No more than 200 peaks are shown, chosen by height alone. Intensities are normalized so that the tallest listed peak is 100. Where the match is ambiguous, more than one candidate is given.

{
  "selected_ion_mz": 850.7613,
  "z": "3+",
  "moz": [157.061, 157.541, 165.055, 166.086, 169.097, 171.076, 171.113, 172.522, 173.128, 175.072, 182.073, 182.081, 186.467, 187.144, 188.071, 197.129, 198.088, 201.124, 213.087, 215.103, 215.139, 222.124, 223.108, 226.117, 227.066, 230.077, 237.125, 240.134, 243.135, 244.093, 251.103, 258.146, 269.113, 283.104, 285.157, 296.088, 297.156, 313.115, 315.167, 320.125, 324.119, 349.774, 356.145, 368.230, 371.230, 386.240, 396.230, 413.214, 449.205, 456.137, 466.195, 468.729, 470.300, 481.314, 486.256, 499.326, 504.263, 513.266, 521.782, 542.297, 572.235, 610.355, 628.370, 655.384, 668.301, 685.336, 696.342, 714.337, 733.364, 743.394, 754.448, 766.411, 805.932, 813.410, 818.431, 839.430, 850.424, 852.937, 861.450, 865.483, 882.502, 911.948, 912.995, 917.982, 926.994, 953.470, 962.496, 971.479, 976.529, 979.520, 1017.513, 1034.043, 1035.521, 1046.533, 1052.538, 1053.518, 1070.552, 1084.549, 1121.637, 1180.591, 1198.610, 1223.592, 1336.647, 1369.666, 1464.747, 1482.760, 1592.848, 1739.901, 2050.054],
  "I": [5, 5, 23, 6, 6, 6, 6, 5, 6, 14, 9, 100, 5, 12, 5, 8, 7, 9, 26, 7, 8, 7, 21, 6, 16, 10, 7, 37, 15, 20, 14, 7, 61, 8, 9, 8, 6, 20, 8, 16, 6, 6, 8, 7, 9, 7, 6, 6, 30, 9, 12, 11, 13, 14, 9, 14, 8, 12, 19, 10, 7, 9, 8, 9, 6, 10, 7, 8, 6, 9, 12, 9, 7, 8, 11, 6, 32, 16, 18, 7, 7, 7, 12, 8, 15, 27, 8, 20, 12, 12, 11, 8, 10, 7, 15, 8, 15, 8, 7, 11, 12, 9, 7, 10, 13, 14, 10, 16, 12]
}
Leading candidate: EKKLEDNNVQGNLKEIVDQSSY
Probability correct: 99%
Modifications: none; Formula: C108H176N30O41; Theoretical neutral mass: 2549.2609 Da; Error: +0.4 ppm; Matched intensity: 53%; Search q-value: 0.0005; From protein: Folate-like transporter 2 (folt-2, O45166); Neutral mass: 2549.262 Da
Peak identities: 182.081: y1, 269.113: y2, 356.145: y3, 258.146: b2, 386.240: b3, 499.326: b4, 628.370: b5, 743.394: b6, 971.479: b8, 1070.552: b9, 1198.610: b10, 1369.666: b12, 685.336: b12++, 1482.760: b13, 805.932: b14++, 1739.901: b15, 926.994: b16++, 976.529: b17++, 1034.043: b18++, 251.103: y2-H2O, 466.195: y4-H2O, 240.134: b2-H2O, 368.230: b3-H2O, 481.314: b4-H2O, 610.355: b5-H2O, 839.430: b7-H2O, 953.470: b8-H2O, 1052.538: b9-H2O, 1053.518: b9-NH3, 1180.591: b10-H2O, 1464.747: b13-H2O, 733.364: b13-NH3++, 1592.848: b14-H2O, 861.450: b15-H2O++, 917.982: b16-H2O++, 2050.054: b18-NH3, 157.061: internal SS-H2O, 175.072: internal SS, 215.103: internal VD, 215.139: internal LE-CO, 230.077: internal DN, 243.135: internal LE, 244.093: internal DQ, 285.157: internal VQG, 371.230: internal KLE, 413.214: internal QGNL, 470.300: internal KEIV, 486.256: internal KLED

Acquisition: The sample comes from Caenorhabditis elegans. The sample: strain: syp-4::ha(ie29); gfp::cosa-1(meIs8); genotype: HA-tagged SYP-4, GFP-tagged COSA-1; material: meiotic nuclei from germline; time: young adult (48 hours after L1); medium: peptone-enriched nematode growth medium with E. coli OP50; treatment: bait: anti-HA antibody (SYP-4::HA); extract: anti-HA immunoprecipitation, in-gel digestion. Proteolysis was carried out with chymotrypsin.